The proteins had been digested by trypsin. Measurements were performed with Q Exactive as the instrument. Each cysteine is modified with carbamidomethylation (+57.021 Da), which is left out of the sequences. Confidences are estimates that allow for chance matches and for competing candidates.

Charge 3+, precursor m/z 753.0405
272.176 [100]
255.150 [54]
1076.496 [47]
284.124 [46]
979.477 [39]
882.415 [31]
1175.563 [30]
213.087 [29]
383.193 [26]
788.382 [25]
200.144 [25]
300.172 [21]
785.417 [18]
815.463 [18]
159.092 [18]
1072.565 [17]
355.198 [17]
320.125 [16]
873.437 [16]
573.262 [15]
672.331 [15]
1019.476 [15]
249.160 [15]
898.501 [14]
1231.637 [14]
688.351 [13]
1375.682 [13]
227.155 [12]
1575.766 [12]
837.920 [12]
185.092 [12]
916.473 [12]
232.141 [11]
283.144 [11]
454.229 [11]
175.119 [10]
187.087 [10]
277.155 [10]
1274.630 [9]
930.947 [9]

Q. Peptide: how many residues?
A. It contains 21 residues.

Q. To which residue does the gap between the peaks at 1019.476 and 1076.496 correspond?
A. Observed difference: 57.020. Matching residue: glycine (G). Residue mass: 57.021.

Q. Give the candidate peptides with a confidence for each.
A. WLPDAVAETVVGHGMGEVYAR, 99%

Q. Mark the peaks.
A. a2 (272.176) | y10 (1076.496) | internal-PDA (284.124) | y19++ (979.477) | y8 (882.415) | y11 (1175.563) | internal-PD (213.087) | internal-PDAV (383.193) | y15++ (788.382) | b2 (300.172) | imm(W) (159.092) | y17++ (873.437) | y9 (1019.476) | b13++ (688.351) | y15 (1575.766) | y16++ (837.920) | internal-PD-CO (185.092) | internal-PDAVA (454.229) | y1 (175.119) | y12 (1274.630) | y18++ (930.947)

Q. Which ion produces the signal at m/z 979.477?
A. m/z 979.477 is identified as y19++, representing the last 19 residues (PDAVAETVVGHGMGEVYAR), charge 2+.

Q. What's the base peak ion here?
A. You are looking at a2 at m/z 272.176, which corresponds to the first 2 residues (WL), charge 1+, minus CO.

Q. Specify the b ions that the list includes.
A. b2 and b13.

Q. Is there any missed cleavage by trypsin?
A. Missed cleavages: none.